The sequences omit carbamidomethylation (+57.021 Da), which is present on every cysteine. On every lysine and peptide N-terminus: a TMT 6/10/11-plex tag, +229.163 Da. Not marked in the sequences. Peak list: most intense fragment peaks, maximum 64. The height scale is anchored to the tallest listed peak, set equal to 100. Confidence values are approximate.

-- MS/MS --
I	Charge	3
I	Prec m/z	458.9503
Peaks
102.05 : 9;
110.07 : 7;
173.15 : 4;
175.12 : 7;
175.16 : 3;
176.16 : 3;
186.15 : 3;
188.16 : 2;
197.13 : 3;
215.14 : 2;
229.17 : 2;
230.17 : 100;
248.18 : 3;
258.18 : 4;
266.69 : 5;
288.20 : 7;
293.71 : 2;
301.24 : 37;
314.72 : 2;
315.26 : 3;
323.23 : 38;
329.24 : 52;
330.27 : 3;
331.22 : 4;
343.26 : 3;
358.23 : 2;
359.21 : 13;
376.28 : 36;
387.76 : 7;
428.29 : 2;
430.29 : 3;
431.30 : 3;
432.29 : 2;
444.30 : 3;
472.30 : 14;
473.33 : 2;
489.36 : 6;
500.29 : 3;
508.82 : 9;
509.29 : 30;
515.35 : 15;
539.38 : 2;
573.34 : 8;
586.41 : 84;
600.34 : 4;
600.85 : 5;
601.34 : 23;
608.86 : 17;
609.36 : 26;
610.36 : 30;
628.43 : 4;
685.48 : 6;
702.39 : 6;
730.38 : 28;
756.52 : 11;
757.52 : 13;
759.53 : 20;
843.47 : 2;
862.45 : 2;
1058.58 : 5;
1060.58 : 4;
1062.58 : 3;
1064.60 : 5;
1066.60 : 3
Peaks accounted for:
mz,ion
376.28,y1
266.69,y2++
323.23,y3++
387.76,y4++
508.82,y6++
359.21,b1
472.30,b2
601.34,b3
730.38,b4
843.47,b5
500.29,b6++
515.35,y2-NH3
258.18,y2-NH3++
628.43,y3-NH3
314.72,y3-NH3++
331.22,a1
444.30,a2
573.34,a3
702.39,a4
102.05,imm E
230.17,tag ion
Best candidate: ELEEIRK
Conf.: strong
Modifications: only the fixed ones | Elemental formula: C55[13C]8H109N13[15N]2O18 | Calculated monoisotopic mass: 1373.8284 Da | Mass error: +0.5 ppm | Explained intensity: 43% | Bond coverage: 6 of 6 | Precursor neutral mass: 1373.829 Da | Order taken from the database: none

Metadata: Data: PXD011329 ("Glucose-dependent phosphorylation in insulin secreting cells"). The biological material was derived from Rattus norvegicus. Sample details: strain: INS-1E; material: cell lysate; medium: Krebs-Ringer bicarbonate HEPES buffer; multiplexed conditions: high glucose 16.7 mM and low glucose 2.5 mM at 5, 30 and 60 min. Protein digestion was performed with trypsin. The measurements were made on LTQ Orbitrap Elite.